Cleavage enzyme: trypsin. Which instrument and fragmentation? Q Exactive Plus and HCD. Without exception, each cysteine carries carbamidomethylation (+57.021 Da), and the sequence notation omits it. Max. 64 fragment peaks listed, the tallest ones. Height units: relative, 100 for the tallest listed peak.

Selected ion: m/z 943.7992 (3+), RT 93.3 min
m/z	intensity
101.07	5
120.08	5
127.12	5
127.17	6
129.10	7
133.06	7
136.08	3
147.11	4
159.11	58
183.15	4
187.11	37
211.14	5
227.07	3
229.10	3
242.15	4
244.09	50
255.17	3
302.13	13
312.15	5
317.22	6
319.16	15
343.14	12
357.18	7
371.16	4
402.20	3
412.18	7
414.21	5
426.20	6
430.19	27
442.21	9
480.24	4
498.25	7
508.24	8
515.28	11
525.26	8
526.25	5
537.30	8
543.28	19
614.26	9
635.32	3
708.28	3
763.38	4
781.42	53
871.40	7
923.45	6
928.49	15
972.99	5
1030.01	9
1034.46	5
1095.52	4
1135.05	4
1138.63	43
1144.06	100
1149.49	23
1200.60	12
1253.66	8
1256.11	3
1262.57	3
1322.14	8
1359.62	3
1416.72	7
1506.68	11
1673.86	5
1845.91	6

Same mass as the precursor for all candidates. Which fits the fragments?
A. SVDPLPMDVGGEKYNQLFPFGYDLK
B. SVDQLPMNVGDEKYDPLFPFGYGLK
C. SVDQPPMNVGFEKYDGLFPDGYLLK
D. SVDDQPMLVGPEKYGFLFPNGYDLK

SVDQLPMNVGDEKYDPLFPFGYGLK (B).

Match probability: 99%
Fragment annotation: imm. Q 101.07 | imm. F 120.08 | y1-18 129.10 | imm. Y 136.08 | y1 147.11 | y3^2 159.11 | internal LP-28 183.15 | b2 187.11 | internal LP 211.14 | internal PM 229.10 | internal QL 242.15 | internal DQ 244.09 | b3 302.13 | y3 317.22 | internal PMN 343.14 | internal DQL 357.18 | a4 402.20 | b4-18 412.18 | b4 430.19 | internal PMNV 442.21 | a5 515.28 | b5-18 525.26 | b5-17 526.25 | y5 537.30 | b5 543.28 | internal PMNVGD 614.26 | internal PFGYGL 635.32 | y7 781.42 | y16^2 923.45 | y8 928.49 | y17^2 972.99 | y18^2 1030.01 | y19^2 1095.52 | y20-18^2 1135.05 | y10 1138.63 | y20^2 1144.06 | y21^2 1200.60 | y11 1253.66 | y22-17^2 1256.11 | y23^2 1322.14 | y12 1416.72 | y14 1673.86 | y16 1845.91